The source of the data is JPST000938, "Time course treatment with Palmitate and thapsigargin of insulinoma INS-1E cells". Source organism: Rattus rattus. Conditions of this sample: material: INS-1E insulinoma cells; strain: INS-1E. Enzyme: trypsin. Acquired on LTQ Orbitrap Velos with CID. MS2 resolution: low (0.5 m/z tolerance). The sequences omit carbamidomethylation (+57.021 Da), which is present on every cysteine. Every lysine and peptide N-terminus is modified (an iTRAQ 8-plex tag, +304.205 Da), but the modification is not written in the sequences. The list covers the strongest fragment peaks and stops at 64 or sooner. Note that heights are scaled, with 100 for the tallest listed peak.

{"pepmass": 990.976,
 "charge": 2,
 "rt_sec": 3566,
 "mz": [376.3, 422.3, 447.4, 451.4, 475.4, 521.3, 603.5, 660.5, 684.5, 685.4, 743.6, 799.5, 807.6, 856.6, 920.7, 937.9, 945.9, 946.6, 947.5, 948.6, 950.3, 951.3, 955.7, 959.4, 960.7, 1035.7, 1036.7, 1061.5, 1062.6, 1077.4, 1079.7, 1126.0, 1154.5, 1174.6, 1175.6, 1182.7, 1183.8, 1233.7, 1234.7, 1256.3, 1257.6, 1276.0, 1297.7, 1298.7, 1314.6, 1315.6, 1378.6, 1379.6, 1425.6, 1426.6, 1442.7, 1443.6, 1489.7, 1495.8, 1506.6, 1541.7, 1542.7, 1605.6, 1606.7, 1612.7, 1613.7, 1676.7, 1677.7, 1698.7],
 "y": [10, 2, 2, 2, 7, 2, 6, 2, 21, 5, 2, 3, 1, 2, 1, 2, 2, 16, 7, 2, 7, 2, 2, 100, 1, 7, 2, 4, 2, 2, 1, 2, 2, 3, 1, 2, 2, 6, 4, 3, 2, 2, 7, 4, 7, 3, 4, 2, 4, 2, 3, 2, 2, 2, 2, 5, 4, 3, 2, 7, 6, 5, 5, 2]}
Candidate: AVQGM[+15.9949]LDFDYVCSR (99%)
Mods: oxidation on M5 | Backbone bonds with an ion: 10 of 13 | From protein: ATP-citrate synthase (Acly, P16638) | Residues: 507-520 | Precursor neutral mass: 1979.937 Da
Assigned peaks: 684.5 [y5] | 946.6 [y7] | 376.3 [b1] | 947.5 [y7+i] | 1035.7 [b7] | 475.4 [b2] | 1297.7 [b9] | 603.5 [b3] | 685.4 [y5+i] | 1061.5 [y8] | 1378.6 [y11] | 1298.7 [b9+i] | 1174.6 [y9] | 799.5 [y6] | 1379.6 [y11+i] | 1036.7 [b7+i] | 660.5 [b4] | 1489.7 [y12-NH3] | 1506.6 [y12] | 1062.6 [y8+i] | 1182.7 [b8] | 422.3 [y3] | 1183.8 [b8+i] | 447.4 [a2] | 1175.6 [y9+i]